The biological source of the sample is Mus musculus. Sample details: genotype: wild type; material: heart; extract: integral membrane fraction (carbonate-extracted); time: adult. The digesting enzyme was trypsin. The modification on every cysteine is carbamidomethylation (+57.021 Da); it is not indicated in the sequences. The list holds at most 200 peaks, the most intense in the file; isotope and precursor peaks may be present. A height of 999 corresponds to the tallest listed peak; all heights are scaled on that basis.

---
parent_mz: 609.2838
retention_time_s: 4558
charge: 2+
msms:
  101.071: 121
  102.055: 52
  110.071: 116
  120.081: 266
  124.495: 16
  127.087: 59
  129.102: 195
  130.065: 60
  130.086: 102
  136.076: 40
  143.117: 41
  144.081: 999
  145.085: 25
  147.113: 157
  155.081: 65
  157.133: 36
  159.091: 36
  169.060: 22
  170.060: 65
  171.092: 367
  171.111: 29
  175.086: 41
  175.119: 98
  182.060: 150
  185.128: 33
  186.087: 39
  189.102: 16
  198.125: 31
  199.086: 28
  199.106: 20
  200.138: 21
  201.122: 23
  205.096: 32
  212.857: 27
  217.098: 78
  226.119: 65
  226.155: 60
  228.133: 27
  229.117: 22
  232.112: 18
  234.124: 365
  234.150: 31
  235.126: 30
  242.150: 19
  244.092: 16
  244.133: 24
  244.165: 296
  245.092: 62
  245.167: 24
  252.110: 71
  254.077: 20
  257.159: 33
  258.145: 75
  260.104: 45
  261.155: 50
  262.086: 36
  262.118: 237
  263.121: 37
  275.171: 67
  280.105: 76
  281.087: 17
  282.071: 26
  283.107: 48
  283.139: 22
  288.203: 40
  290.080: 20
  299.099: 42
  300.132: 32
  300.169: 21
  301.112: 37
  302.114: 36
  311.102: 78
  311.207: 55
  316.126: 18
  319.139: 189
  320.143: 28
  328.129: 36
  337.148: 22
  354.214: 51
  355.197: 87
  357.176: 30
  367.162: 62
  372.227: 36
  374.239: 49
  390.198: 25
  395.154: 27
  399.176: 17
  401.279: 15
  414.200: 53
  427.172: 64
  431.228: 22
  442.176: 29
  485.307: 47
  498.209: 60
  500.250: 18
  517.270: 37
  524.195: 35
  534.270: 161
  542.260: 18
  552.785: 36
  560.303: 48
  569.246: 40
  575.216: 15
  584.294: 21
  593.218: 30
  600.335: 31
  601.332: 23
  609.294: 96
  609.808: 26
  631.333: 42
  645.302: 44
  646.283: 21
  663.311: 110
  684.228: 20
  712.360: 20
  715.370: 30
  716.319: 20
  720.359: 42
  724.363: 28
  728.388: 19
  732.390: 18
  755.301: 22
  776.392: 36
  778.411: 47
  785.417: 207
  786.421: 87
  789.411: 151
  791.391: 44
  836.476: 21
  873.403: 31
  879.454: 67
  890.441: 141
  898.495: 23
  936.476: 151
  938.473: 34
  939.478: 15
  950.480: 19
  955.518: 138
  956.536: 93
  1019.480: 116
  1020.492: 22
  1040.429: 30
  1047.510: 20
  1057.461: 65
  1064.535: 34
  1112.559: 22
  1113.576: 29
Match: (+27.99)-GGHFAAFEEPK
P(correct): 55%
Measured neutral mass: 1216.553 Da
Annotation: y1 at 147.113, y2 at 244.165, y6 at 720.359, y7 at 791.391, b3 at 280.105, b4 at 427.172, b5 at 498.209, b6 at 569.246, b7 at 716.319, y1-H2O at 129.102, y1-NH3 at 130.086, y2-H2O at 226.155, y3-H2O at 355.197, a3 at 252.110, a4 at 399.176, Imm-E at 102.055, Imm-H at 110.071, Imm-F at 120.081, y2 M+1 at 245.167